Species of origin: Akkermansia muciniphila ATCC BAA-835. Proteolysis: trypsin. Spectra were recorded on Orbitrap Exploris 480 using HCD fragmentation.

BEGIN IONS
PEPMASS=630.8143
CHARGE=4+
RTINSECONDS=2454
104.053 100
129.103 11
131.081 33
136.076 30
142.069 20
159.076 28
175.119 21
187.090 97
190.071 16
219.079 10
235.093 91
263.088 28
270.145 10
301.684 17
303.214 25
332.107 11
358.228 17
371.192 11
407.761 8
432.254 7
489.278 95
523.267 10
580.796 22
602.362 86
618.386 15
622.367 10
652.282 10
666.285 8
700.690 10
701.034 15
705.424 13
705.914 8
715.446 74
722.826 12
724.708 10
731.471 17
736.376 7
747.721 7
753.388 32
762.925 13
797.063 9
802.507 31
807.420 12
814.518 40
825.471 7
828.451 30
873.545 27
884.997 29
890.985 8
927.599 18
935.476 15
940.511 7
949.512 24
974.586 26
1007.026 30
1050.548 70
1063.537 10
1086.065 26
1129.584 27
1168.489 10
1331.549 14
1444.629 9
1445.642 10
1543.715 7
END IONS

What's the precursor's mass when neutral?
The neutral mass is 2519.228 Da, from (m/z − 1.00728) × 4.

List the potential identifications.
MMSASDELMDRYYLVLLGEKR - high

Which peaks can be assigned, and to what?
y_1: 175.12
y_2: 303.21
y_3: 432.25
y_4: 489.28
y_5: 602.36
y_5^2+: 301.68
y_6: 715.45
y_6^2+: 358.23
y_7: 814.52
y_7^2+: 407.76
y_8: 927.60
y_11^2+: 705.42
y_12^2+: 762.93
y_13^2+: 828.45
y_14^2+: 885.00
y_15^2+: 949.51
y_16^2+: 1007.03
y_17^2+: 1050.55
y_17^3+: 700.69
y_18^2+: 1086.07
y_19^2+: 1129.58
y_19^3+: 753.39
y_20^3+: 797.06
b_2: 263.09
y_15-18^2+: 940.51
b_3-18: 332.11
a_2: 235.09
int SA-28: 131.08
int SA: 159.08
int MS: 219.08
immonium M: 104.05
immonium Y: 136.08

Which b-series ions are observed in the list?
b2.

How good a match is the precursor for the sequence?
The computed m/z is 630.8128; the error is therefore +2.3 ppm.

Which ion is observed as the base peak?
Assignment for m/z 104.053: immonium M, i.e. the immonium ion of methionine.